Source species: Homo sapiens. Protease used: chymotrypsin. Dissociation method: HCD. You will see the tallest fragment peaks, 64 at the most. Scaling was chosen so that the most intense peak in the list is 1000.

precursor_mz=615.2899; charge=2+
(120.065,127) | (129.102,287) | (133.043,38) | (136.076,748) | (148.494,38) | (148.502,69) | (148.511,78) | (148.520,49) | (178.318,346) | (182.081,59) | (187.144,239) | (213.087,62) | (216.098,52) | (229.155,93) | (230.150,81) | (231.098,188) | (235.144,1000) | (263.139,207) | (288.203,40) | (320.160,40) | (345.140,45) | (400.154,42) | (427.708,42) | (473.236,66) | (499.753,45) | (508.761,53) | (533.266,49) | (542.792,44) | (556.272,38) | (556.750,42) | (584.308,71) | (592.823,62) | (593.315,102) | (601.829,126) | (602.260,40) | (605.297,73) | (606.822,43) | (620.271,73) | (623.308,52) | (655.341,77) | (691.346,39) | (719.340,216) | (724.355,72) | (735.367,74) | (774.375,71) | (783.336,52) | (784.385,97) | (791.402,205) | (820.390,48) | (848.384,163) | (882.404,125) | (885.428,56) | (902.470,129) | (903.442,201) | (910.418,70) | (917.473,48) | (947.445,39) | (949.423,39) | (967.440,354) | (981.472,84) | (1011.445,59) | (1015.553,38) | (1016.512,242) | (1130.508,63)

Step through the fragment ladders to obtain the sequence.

The precursor, m/z 615.2899 with charge state 2+, has neutral mass 1228.565 Da.

Start at 19.018 (water plus a proton) and follow the y series from the C-terminus:
y1 120.065: +101.047 = T
y(n) 623.308: +503.243 = residues left unassigned
y(n) 724.355: +101.047 = T
y(n) 910.418: +186.063 = a gap that may be W, or A + D, or E + G (this step gives no order)
y(n) 967.440: +57.022 = G
y(n) 1130.508: +163.068 = Y
From the final y ion to the whole peptide (MH+): 99.06 = V

Here is the b series, read from the N-terminus and starting from a proton (1.007):
b2 263.139: +262.132 = a gap that may be V + Y (this step gives no order)
b3 320.160: +57.021 = G
b(n) 735.367: +415.207 = residues left unassigned
b(n) 882.404: +147.037 = M(+15.99)
b(n) 981.472: +99.068 = V
The whole peptide (MH+ - H2O) lies 230.09 above the last b ion, matching a gap that may be E + T, or M + V (this step gives no order)

The complement of y 623.308 lies 128.10 from b 735.367: K
The complement of y 120.065 lies 129.04 from b 981.472: E

The steps fix VYG[186.063]TKM(+15.99)VET, where a mass stands for residues that they leave open.

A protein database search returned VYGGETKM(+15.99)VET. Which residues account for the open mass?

The gap of 186.063 is GE, calculated 186.064.
Peptide mass: 1228.565 Da (calculated).

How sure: firm, 99%
Peaks accounted for: 120.065 y1, 136.076 Y immonium, 230.150 internal TK, 231.098 y2-H2O, 235.144 a2, 263.139 b2, 320.160 b3, 345.140 internal GGET, 556.750 y10-H2O^2, 605.297 y5-H2O, 623.308 y5, 724.355 y6, 735.367 b7, 882.404 b8, 903.442 y9-CH4SO, 910.418 y8, 917.473 b9-CH4SO, 949.423 y9-H2O, 967.440 y9, 981.472 b9, 1130.508 y10